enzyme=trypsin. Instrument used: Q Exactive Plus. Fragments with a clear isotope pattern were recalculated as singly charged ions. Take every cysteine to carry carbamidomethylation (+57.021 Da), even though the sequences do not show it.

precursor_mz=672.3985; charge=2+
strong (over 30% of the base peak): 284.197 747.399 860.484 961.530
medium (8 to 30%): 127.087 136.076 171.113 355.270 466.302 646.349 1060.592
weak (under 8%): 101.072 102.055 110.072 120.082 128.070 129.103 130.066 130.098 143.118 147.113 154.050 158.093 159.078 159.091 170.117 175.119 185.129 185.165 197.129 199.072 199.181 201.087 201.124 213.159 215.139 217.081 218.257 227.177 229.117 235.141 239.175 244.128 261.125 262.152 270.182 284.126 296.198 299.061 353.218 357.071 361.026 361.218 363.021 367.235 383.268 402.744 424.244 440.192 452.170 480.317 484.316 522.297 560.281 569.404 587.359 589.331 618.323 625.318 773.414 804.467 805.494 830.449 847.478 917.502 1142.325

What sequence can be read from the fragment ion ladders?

The neutral mass is 1342.782 Da for the 2+ precursor at m/z 672.3985.

The y series goes from the C-terminus, and its starting value is water plus a proton (19.018):
y1 175.119: +156.101 = R
y2 262.152: +87.033 = S
y3 361.218: +99.066 = V
y5 589.331: +228.113 = a gap that could be D + L/I, or E + V, or M + P
y6 646.349: +57.018 = G
y7 747.399: +101.050 = T
y8 860.484: +113.085 = L/I
y9 961.530: +101.046 = T
y10 1060.592: +99.062 = V
What is left from the last y ion to MH+: 283.20 = an open gap

b series, reading in from the N-terminus, initial value a proton (1.007):
b2 171.113: +170.106 = a gap that could be A + V, or G + L/I
b3 284.197: +113.084 = L/I
b4 383.268: +99.071 = V
b5 484.316: +101.048 = T

The steps fix [170.106]LVTLTG[228.113]VSR, where a mass stands for residues that they leave open. Mass does not tell L from I, so L stands for either.

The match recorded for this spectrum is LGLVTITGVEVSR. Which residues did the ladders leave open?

- LG: calculated 170.106, observed 170.106
- VE: calculated 228.111, observed 228.113
The whole peptide comes to 1342.782 Da, against 1342.782 measured.

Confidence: 99%
Interpreted peaks: 175.12: y1, 262.15: y2, 361.22: y3, 589.33: y5, 646.35: y6, 747.40: y7, 860.48: y8, 961.53: y9, 1060.59: y10, 171.11: b2, 284.20: b3, 383.27: b4, 484.32: b5, 158.09: y1-NH3, 522.30: y10-NH3^2, 466.30: b5-H2O, 143.12: a2, 355.27: a4, 159.08: int TG, 185.17: int LV-CO, 197.13: int TI-H2O, 201.12: int VT, 213.16: int LV, 215.14: int TI, 229.12: int VE, 270.18: int GLV, 102.06: imm(E)